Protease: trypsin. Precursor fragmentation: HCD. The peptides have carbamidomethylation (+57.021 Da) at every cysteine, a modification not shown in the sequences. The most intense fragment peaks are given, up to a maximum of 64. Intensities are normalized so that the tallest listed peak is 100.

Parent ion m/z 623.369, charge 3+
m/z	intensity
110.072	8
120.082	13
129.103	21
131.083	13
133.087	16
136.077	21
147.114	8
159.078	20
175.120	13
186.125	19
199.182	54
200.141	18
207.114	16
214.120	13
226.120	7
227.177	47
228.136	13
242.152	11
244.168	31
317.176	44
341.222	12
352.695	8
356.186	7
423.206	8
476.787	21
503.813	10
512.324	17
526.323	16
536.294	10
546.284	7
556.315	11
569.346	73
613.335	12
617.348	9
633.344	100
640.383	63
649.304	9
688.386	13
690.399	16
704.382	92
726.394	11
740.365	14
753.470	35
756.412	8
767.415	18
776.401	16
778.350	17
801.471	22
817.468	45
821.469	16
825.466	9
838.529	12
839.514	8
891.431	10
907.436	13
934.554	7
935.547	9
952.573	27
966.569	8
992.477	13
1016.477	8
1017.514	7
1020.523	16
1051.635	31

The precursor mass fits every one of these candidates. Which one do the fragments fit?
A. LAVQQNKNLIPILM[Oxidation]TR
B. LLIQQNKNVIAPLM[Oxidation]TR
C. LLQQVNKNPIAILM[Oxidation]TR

Choice B, LLIQQNKNVIAPLM[Oxidation]TR. The b and y ions that match come to 3 for A, 15 for B and 5 for C.

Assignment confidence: 99%
Fragment assignments: y1 = 175.120; y3 = 423.206; y4 = 536.294; y5 = 633.344; y5^2+ = 317.176; y6 = 704.382; y6^2+ = 352.695; y7 = 817.468; y14^2+ = 821.469; b2 = 227.177; b7 = 838.529; b8 = 952.573; b8^2+ = 476.787; b9 = 1051.635; b9^2+ = 526.323; y5-CH4SO = 569.346; y6-CH4SO = 640.383; y7-CH4SO = 753.470; y13-NH3^2+ = 756.412; b8-H2O = 934.554; b8-NH3 = 935.547; a2 = 199.182; int NV-CO = 186.125; int NV = 214.120; int IQ = 242.152